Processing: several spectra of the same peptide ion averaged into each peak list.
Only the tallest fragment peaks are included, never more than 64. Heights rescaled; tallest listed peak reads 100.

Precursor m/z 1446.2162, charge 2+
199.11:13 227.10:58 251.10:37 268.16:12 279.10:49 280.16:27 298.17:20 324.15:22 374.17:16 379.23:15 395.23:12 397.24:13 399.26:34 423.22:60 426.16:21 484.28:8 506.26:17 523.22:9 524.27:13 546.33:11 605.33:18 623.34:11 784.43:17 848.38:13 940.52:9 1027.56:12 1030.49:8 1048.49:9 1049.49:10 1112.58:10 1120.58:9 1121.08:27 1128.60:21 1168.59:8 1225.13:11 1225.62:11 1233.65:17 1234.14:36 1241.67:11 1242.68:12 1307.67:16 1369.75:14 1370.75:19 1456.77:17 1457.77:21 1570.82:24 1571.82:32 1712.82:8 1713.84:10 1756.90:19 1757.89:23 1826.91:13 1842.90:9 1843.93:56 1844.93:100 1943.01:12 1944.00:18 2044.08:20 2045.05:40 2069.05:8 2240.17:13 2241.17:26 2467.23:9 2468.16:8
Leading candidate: DYFPEPVTVSWNSGALTSGVHTFPAVL (confident)
Modified residues: none
Matched intensity: 76%
Bonds covered: 18 of 26
Stretches of unproven order: D1-Y2, P6-V7, G14-A15, G19-V20, H21-T22, P24-L27
Peak annotations:
  251.10 a2
  268.16 internal PAV
  279.10 b2
  280.16 internal PVT-H2O
  298.17 internal PVT
  324.15 internal PEP
  374.17 internal FPE
  397.24 internal PVTV
  399.26 y4
  423.22 internal PEPV
  426.16 b3
  484.28 internal PVTVS
  523.22 b4
  524.27 internal PEPVT
  546.33 y5
  623.34 internal PEPVTV
  784.43 y7
  848.38 b7
  940.52 y9
  1027.56 y10
  1030.49 b9-H2O
  1048.49 b9
  1049.49 b9+i
  1120.58 y22(2+)
  1128.60 y11
  1225.13 y24-NH3(2+)
  1225.62 y24-NH3(2+)+i
  1233.65 y24(2+)
  1234.14 y24(2+)+i
  1241.67 y12
  1242.68 y12+i
  1369.75 y14
  1370.75 y14+i
  1456.77 y15
  1457.77 y15+i
  1570.82 y16
  1571.82 y16+i
  1756.90 y17
  1757.89 y17+i
  1826.91 y18-NH3
  1843.93 y18
  1844.93 y18+i
  1943.01 y19
  1944.00 y19+i
  2240.17 y22
  2241.17 y22+i

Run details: The peptide ions were fragmented by HCD.